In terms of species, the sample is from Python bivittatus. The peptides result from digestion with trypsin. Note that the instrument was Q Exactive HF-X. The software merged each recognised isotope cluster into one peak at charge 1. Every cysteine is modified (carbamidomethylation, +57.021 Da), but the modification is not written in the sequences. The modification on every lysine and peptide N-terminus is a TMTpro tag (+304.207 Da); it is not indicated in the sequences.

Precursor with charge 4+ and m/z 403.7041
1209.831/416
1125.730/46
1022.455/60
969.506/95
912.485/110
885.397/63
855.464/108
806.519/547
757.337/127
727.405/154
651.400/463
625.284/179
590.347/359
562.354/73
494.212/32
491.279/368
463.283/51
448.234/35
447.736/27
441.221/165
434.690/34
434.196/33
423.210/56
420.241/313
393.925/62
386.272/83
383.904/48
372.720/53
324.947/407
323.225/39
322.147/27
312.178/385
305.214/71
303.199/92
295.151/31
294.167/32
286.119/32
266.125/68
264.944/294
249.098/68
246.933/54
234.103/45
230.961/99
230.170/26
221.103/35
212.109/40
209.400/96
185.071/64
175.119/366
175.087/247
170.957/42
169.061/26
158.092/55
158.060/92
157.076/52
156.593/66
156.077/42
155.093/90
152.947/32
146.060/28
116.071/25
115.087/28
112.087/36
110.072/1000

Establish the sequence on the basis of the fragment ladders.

The precursor ion at m/z 403.7041 carries charge 4+, so its neutral mass is 1610.787 Da.

y fragments, read from the C-terminus, starting with one water and one proton (19.018):
y1 175.119: +156.101 = R
y2 312.178: +137.059 = H
y3 441.221: +129.043 = E
y? 757.337: +316.116 = a mass that would fit C(+57.02) + R
y? 885.397: +128.060 = Q
y? 1022.455: +137.058 = H
MH+ exceeds the last y ion by 589.34, corresponding to a mass that would fit E + R, or V + W, after taking off the terminal +304.21

The b-ion series, read from the N-terminus, with a start of 1.007 (one proton):
b1 420.241: +419.234 = D with the terminal +304.21
b2 491.279: +71.038 = A
b3 590.347: +99.068 = V
b4 727.405: +137.058 = H
b5 855.464: +128.059 = Q
b6 912.485: +57.021 = G
b7 969.506: +57.021 = G

Between the cleavages of b 969.506 and y 441.221, by the precursor mass: 202.07 = a mass that would fit A + M, or D + S

So far the sequence reads DAVHQGG{202.07}EHR, with masses in place of the unread parts.

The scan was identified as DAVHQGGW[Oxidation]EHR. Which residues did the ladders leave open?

- W[Oxidation]: calculated 202.074, observed 202.07
Total: 1610.787 Da calculated, 1610.787 Da from the precursor.

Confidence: very likely
Ions assigned: immonium H at 110.072, immonium R-NH3 at 112.087, y2(2+) at 156.593, y1-NH3 at 158.092, y1 at 175.119, y3-H2O(2+) at 212.109, internal HQ at 266.125, y2-H2O at 294.167, y2-NH3 at 295.151, intact tag at 305.214, y2 at 312.178, b1 at 420.241, y3-H2O at 423.210, y7-H2O(2+) at 434.196, y7-NH3(2+) at 434.690, y3 at 441.221, b6-NH3(2+) at 448.234, a2 at 463.283, b2 at 491.279, a3 at 562.354, b3 at 590.347, y4-H2O at 625.284, b4 at 727.405, y6 at 757.337, b5 at 855.464, y7 at 885.397, b6 at 912.485, b7 at 969.506, y8 at 1022.455